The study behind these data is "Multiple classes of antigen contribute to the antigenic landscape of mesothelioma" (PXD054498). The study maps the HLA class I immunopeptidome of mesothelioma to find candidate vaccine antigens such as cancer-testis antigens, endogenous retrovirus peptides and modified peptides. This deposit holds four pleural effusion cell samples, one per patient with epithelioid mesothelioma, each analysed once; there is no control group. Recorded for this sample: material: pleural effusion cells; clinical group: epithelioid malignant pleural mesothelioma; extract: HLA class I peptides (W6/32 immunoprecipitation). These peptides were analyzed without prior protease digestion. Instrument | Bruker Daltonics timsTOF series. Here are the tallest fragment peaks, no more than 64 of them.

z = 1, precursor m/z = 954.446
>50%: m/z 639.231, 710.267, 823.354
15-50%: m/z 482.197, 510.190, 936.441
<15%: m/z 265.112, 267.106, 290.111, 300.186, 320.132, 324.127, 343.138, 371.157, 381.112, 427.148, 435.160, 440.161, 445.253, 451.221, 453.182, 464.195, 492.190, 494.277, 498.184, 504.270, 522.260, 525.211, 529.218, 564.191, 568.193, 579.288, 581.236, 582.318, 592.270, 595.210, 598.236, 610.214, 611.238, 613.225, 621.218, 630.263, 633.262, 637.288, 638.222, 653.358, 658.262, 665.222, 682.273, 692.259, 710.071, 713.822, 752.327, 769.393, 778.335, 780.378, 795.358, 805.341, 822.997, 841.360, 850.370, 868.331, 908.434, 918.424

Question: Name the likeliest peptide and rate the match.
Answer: GEDAHEALL
Assignment confidence: 99%

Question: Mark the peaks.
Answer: {"int(HE)": 267.106, "int(DAH)": 324.127, "int(HEAL)": 451.221, "a5": 482.197, "b5": 510.190, "y5": 582.318, "a6": 611.238, "b6-H2O": 621.218, "b6": 639.231, "y6": 653.358, "a7": 682.273, "b7-H2O": 692.259, "b7": 710.267, "a8": 795.358, "b8-H2O": 805.341, "b8": 823.354, "p-H2O": 936.441}

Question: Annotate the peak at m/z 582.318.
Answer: m/z 582.318 = y5; the last 5 residues (HEALL), charge 1+.